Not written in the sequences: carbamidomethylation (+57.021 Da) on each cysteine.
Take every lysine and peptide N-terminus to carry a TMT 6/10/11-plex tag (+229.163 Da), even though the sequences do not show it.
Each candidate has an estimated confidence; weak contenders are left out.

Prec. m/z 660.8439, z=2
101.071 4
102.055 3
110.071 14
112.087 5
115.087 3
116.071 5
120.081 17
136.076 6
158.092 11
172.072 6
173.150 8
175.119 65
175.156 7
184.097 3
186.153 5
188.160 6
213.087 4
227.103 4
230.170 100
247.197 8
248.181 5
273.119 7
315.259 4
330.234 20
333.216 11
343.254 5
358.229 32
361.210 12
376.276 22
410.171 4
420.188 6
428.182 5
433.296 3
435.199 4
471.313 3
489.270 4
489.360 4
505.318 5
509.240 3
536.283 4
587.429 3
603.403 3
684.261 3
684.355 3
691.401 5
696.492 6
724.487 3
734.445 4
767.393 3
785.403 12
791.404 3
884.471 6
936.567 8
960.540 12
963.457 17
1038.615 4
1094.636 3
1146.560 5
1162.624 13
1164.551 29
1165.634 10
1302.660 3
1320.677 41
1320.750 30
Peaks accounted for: Q immonium 101.071 | R-NH3 immonium 112.087 | F immonium 120.081 | Y immonium 136.076 | y1-NH3+ 158.092 | y1+ 175.119 | tag ion 230.170 | y2-NH3+ 273.119 | a1+ 330.234 | b1+ 358.229 | int. YYT-H2O 410.171 | y3-NH3+ 420.188 | int. YYT 428.182 | y4+ 536.283 | b3+ 684.355 | b4-H2O+ 767.393 | b4+ 785.403 | b5+ 884.471 | y7+ 963.457 | b7+ 1146.560 | prec+ 1320.677
Assignment: QYYTVFDR
Confidence in the match: secure
Precursor mass error: +1.5 ppm
Explained intensity: 55%
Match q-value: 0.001
Source protein: Pepsin A (PGA, P00791)
Position in protein: 367-374
Residues whose order the peaks leave open: F6-D7

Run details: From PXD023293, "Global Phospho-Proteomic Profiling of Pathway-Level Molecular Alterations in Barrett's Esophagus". The analysed material came from Homo sapiens. Sample conditions: material: esophageal biopsy; multiplexed: Barrett's esophagus, paired adjacent normal and non-Barrett's control biopsies. The enzyme used for digestion was trypsin. The instrument used was Q Exactive HF-X. Charge deconvolution was applied to those fragments whose charge was readable.